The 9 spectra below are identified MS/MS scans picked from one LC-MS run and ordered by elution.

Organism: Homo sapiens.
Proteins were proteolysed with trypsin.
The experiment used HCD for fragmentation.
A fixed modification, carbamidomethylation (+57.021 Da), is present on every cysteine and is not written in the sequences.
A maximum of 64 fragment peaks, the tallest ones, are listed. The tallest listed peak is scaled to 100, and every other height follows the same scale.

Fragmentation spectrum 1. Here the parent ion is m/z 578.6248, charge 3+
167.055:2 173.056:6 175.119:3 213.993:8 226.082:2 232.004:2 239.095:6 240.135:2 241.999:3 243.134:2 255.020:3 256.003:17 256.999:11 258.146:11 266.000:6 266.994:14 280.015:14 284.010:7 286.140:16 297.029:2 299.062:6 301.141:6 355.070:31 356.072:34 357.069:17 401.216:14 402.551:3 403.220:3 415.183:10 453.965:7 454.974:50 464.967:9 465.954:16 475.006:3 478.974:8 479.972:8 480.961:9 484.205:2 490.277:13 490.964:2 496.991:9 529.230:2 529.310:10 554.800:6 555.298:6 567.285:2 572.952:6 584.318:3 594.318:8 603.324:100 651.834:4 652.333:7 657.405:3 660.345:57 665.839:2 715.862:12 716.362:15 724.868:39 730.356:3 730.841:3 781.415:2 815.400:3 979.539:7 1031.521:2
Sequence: N[Deamidated]GLENPEGGAHKKPER [99%]
Theoretical neutral mass: 1732.8493 Da
Explained intensity: 50%
Organism: Homo sapiens
Stretches of unproven order: N1-G2, G8-H11
Peak labels: 173.056 = b2 | 175.119 = y1 | 243.134 = LE internal | 258.146 = a3 | 286.140 = b3 | 401.216 = y3 | 415.183 = b4 | 490.277 = y9++ | 529.230 = b5 | 529.310 = y4 | 554.800 = y10++ | 555.298 = y10++ iso1 | 572.952 = p-NH3+++ | 594.318 = y11-H2O++ | 603.324 = y11++ | 651.834 = y12-NH3++ | 657.405 = y5 | 660.345 = y12++ | 715.862 = b14++ | 716.362 = y13-NH3++ | 724.868 = y13++ | 781.415 = y14++ | 979.539 = y9

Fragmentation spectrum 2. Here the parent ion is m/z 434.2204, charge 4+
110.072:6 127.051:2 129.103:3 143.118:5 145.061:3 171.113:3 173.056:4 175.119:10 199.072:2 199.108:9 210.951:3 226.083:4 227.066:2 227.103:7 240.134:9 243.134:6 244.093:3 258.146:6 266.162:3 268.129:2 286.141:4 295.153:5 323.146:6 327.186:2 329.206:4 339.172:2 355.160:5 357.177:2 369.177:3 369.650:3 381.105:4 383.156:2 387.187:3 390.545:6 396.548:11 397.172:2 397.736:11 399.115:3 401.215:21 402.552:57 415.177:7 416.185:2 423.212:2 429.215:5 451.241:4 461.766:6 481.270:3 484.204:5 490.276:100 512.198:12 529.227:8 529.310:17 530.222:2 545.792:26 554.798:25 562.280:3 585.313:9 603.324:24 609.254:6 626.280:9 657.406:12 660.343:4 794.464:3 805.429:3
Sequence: N[Deamidated]GLENPEGGAHKKPER [99%]
Theoretical neutral mass: 1732.8493 Da
Explained intensity: 80%
Organism: Homo sapiens
Stretches of unproven order: N1-G2, G9-A10, P14-E15
Peak labels: 110.072 = imm(H) | 143.118 = GL-CO internal | 145.061 = a2 | 171.113 = GL internal | 173.056 = b2 | 175.119 = y1 | 199.108 = PE-CO internal | 226.083 = EN-H2O internal | 227.103 = PE internal | 243.134 = LE internal | 244.093 = EN internal | 258.146 = a3 | 266.162 = HK internal | 268.129 = b3-H2O | 286.141 = b3 | 323.146 = GGAH internal | 327.186 = y9+++ | 329.206 = y5++ | 357.177 = LEN internal | 397.172 = b4-H2O | 397.736 = y6++ | 401.215 = y3 | 402.552 = y11+++ | 461.766 = y8++ | 481.270 = y9-H2O++ | 490.276 = y9++ | 512.198 = b5-NH3 | 529.227 = b5 | 529.310 = y4 | 545.792 = y10-H2O++ | 554.798 = y10++ | 603.324 = y11++ | 609.254 = b6-NH3 | 626.280 = b6 | 657.406 = y5 | 660.343 = y12++ | 794.464 = y6

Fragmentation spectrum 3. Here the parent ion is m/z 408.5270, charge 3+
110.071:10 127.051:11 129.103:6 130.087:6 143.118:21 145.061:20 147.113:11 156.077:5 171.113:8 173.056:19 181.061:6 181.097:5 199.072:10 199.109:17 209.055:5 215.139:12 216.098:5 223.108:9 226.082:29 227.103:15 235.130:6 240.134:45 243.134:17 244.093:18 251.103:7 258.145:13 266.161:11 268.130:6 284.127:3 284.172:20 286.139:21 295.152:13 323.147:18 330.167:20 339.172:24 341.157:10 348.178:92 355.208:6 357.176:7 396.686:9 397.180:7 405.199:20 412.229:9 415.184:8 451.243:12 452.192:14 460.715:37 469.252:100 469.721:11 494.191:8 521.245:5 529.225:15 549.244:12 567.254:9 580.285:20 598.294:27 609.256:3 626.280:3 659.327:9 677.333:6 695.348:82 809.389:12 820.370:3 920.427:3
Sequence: N[Deamidated]GLENPEGGAHK [99%]
Theoretical neutral mass: 1222.5578 Da
Explained intensity: 79%
Organism: Homo sapiens
Stretches of unproven order: N1-G2
Peak labels: 110.071 = imm(H) | 129.103 = y1-H2O | 130.087 = y1-NH3 | 143.118 = GL-CO internal | 145.061 = a2 | 147.113 = y1 | 171.113 = GL internal | 173.056 = b2 | 199.109 = PE-CO internal | 215.139 = LE-CO internal | 216.098 = EN-CO internal | 226.082 = EN-H2O internal | 227.103 = PE internal | 235.130 = y5++ | 243.134 = LE internal | 244.093 = EN internal | 258.145 = a3 | 266.161 = y2-H2O | 268.130 = b3-H2O | 284.127 = PEG internal | 284.172 = y2 | 286.139 = b3 | 323.147 = GGAH internal | 339.172 = y7-H2O++ | 348.178 = y7++ | 355.208 = y3 | 357.176 = LEN internal | 396.686 = y8-NH3++ | 405.199 = y8++ | 412.229 = y4 | 415.184 = b4 | 460.715 = y9-H2O++ | 469.252 = y5 | 469.721 = y9++ | 529.225 = b5 | 549.244 = PEGGAH internal | 580.285 = y6-H2O | 598.294 = y6 | 609.256 = b6-NH3 | 626.280 = b6 | 677.333 = y7-H2O | 695.348 = y7 | 809.389 = y8 | 920.427 = y9-H2O

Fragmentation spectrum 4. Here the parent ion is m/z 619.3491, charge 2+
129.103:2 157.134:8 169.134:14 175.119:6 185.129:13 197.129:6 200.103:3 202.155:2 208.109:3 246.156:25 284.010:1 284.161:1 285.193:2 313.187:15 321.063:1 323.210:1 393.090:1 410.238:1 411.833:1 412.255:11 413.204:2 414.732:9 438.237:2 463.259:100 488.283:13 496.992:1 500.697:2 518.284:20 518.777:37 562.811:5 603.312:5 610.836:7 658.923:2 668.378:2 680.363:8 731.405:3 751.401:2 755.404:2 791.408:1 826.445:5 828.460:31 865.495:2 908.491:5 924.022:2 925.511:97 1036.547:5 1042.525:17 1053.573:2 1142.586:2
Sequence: LAQPPKDLEAR [99%]
Theoretical neutral mass: 1236.6826 Da
Explained intensity: 83%
Organism: Homo sapiens
Stretches of unproven order: L8-E9
Peak labels: 157.134 = a2 | 175.119 = y1 | 185.129 = b2 | 200.103 = AQ internal | 246.156 = y2 | 285.193 = a3 | 313.187 = b3 | 323.210 = PPK internal | 410.238 = b4 | 414.732 = y7++ | 438.237 = PPKD internal | 463.259 = y8++ | 488.283 = y4 | 518.284 = y9-H2O++ | 518.777 = y9-NH3++ | 562.811 = y10++ | 603.312 = y5 | 610.836 = p-NH3++ | 680.363 = PPKDLE internal | 731.405 = y6 | 828.460 = y7 | 908.491 = y8-NH3 | 925.511 = y8 | 1036.547 = y9-NH3 | 1053.573 = y9

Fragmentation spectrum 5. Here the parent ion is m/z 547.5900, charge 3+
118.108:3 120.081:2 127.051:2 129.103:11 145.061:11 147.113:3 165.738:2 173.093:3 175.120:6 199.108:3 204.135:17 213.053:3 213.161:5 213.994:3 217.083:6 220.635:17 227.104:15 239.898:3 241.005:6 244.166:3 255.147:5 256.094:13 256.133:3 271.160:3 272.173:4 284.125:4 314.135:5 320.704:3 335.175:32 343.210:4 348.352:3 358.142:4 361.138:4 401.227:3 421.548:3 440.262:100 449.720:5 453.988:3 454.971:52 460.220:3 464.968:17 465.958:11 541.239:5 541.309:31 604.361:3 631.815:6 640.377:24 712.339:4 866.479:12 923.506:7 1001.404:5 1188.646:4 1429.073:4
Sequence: GSESPEMGPEVTPAPR [99%]
Theoretical neutral mass: 1639.7512 Da
Explained intensity: 57%
Organism: Homo sapiens
Stretches of unproven order: G1-S2, E3-S4, P5-M7, P9-E10
Peak labels: 127.051 = b2-H2O | 145.061 = b2 | 175.120 = y1 | 199.108 = TP internal | 217.083 = SE internal | 220.635 = y4++ | 227.104 = PE internal | 255.147 = y2-NH3 | 256.094 = b3-H2O | 271.160 = y5++ | 272.173 = y2 | 284.125 = GPE internal | 314.135 = ESP internal | 343.210 = y3 | 358.142 = PEM internal | 361.138 = b4 | 440.262 = y4 | 541.309 = y5 | 631.815 = y12-H2O++ | 640.377 = y6 | 866.479 = y8 | 923.506 = y9 | 1001.404 = b10

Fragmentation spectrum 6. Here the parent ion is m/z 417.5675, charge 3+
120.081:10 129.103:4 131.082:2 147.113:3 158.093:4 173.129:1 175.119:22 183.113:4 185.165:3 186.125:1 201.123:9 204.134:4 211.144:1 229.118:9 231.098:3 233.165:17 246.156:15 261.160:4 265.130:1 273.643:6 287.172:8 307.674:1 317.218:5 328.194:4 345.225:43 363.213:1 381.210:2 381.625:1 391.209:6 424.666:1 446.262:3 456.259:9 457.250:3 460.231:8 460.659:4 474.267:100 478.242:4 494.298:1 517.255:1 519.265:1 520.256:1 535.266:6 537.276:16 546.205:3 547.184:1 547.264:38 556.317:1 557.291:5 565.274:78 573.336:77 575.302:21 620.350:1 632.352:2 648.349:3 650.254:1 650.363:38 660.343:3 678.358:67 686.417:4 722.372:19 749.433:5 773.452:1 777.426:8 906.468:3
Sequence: RSFSSIVEVAR [99%]
Theoretical neutral mass: 1249.6779 Da
Explained intensity: 81%
Organism: Homo sapiens
Stretches of unproven order: R1-F3
Peak labels: 120.081 = imm(F) | 158.093 = y1-NH3 | 173.129 = SI-CO internal | 175.119 = y1 | 183.113 = SI-H2O internal | 201.123 = SI internal | 229.118 = VE internal | 246.156 = y2 | 287.172 = y5++ | 345.225 = y3 | 363.213 = a3 | 391.209 = b3 | 456.259 = y4-H2O | 460.231 = b4-H2O | 474.267 = y4 | 478.242 = b4 | 537.276 = a5 | 547.264 = b5-H2O | 565.274 = b5 | 573.336 = y5 | 650.363 = a6 | 660.343 = b6-H2O | 678.358 = b6 | 686.417 = y6 | 749.433 = a7 | 773.452 = y7 | 777.426 = b7 | 906.468 = b8

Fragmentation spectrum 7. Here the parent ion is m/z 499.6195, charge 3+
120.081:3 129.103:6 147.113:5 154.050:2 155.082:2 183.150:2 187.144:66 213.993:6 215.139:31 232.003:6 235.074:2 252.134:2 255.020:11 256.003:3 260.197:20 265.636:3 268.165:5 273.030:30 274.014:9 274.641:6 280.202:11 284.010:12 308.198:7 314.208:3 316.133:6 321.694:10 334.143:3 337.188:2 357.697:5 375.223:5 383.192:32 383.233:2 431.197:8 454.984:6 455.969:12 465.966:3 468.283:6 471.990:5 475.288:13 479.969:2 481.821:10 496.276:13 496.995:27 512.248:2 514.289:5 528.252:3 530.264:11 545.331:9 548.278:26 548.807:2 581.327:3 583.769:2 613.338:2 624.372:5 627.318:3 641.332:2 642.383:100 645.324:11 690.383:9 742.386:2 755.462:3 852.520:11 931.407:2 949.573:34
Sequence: TLVSM[Oxidation]PPLPGLDLK [99%]
Theoretical neutral mass: 1495.8320 Da
Explained intensity: 69%
Organism: Homo sapiens
Stretches of unproven order: T1-L2, G10-L11
Peak labels: 129.103 = y1-H2O | 147.113 = y1 | 155.082 = PG internal | 187.144 = a2 | 215.139 = b2 | 235.074 = SM[Oxidation] internal | 260.197 = y2 | 268.165 = LPG internal | 308.198 = PPL internal | 314.208 = b3 | 316.133 = VSM[Oxidation]-H2O internal | 321.694 = y6++ | 334.143 = VSM[Oxidation] internal | 375.223 = y3 | 383.192 = PGLD internal | 383.233 = b4-H2O | 431.197 = VSM[Oxidation]P internal | 475.288 = y9++ | 496.276 = PGLDL internal | 530.264 = b5-H2O | 545.331 = y5 | 548.278 = b5 | 548.807 = y10++ | 581.327 = b6-CH4SO | 624.372 = y6-H2O | 627.318 = b6-H2O | 642.383 = y6 | 645.324 = b6 | 742.386 = b7 | 755.462 = y7 | 852.520 = y8 | 949.573 = y9

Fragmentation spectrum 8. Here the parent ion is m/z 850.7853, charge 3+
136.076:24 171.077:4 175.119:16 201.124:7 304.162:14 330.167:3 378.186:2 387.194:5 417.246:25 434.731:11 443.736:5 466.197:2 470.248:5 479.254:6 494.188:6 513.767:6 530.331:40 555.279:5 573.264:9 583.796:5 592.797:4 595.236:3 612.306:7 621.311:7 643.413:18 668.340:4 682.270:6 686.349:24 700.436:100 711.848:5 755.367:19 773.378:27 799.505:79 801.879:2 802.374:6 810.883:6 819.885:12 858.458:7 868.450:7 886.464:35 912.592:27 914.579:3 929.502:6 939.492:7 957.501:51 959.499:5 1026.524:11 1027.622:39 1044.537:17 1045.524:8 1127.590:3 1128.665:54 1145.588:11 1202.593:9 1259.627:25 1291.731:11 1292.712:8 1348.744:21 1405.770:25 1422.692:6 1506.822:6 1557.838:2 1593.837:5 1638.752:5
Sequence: ERESALSLASTGGYTDIVGLLLER [99%]
Theoretical neutral mass: 2549.3337 Da
Explained intensity: 91%
Organism: Homo sapiens
Stretches of unproven order: E1-A5
Peak labels: 136.076 = imm(Y) | 175.119 = y1 | 201.124 = LS internal | 304.162 = y2 | 330.167 = TDI internal | 378.186 = b7-H2O++ | 387.194 = b7++ | 417.246 = y3 | 434.731 = b8-H2O++ | 443.736 = b8++ | 470.248 = b9-H2O++ | 479.254 = b9++ | 513.767 = b10-H2O++ | 530.331 = y4 | 573.264 = b5 | 592.797 = b12-H2O++ | 621.311 = b13-H2O++ | 643.413 = y5 | 668.340 = b6-H2O | 686.349 = b6 | 700.436 = y6 | 711.848 = b14++ | 755.367 = b7-H2O | 773.378 = b7 | 799.505 = y7 | 810.883 = b16-H2O++ | 819.885 = b16++ | 868.450 = b8-H2O | 886.464 = b8 | 912.592 = y8 | 929.502 = a9 | 939.492 = b9-H2O | 957.501 = b9 | 1026.524 = b10-H2O | 1027.622 = y9 | 1044.537 = b10 | 1128.665 = y10 | 1145.588 = b11 | 1202.593 = b12 | 1259.627 = b13 | 1291.731 = y11 | 1348.744 = y12 | 1405.770 = y13 | 1422.692 = b14 | 1506.822 = y14 | 1638.752 = b16

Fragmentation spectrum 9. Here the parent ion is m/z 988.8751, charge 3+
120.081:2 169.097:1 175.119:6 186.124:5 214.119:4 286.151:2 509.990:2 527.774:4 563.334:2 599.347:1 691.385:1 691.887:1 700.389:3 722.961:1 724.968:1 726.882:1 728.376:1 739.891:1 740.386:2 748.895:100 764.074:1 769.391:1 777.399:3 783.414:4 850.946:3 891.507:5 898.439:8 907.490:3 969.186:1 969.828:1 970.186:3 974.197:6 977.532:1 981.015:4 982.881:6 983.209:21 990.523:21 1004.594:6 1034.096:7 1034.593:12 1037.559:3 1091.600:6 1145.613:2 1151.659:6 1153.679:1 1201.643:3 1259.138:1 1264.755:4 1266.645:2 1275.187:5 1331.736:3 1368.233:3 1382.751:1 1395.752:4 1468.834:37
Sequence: NVAGGVREDRLTLDGFLFLNTLFIQR [99%]
Theoretical neutral mass: 2963.5981 Da
Explained intensity: 83%
Organism: Homo sapiens
Stretches of unproven order: N1-V2, A3-E8, L11-L13, N20-L22
Peak labels: 120.081 = imm(F) | 175.119 = y1 | 186.124 = a2 | 214.119 = b2 | 286.151 = y2-NH3 | 527.774 = b10++ | 563.334 = y4 | 691.385 = b13++ | 691.887 = b13++ iso1 | 739.891 = b14-H2O++ | 740.386 = b14-NH3++ | 748.895 = b14++ | 777.399 = b15++ | 783.414 = b8 | 850.946 = b16++ | 891.507 = y7 | 898.439 = b9 | 907.490 = b17++ | 981.015 = b18++ | 982.881 = p-H2O+++ | 983.209 = p-NH3+++ | 1004.594 = y8 | 1034.096 = y17++ | 1034.593 = y17++ iso1 | 1037.559 = b19++ | 1091.600 = y18++ | 1151.659 = y9 | 1201.643 = b22++ | 1264.755 = y10 | 1275.187 = b23++ | 1331.736 = b24++ | 1395.752 = b25++ | 1468.834 = y12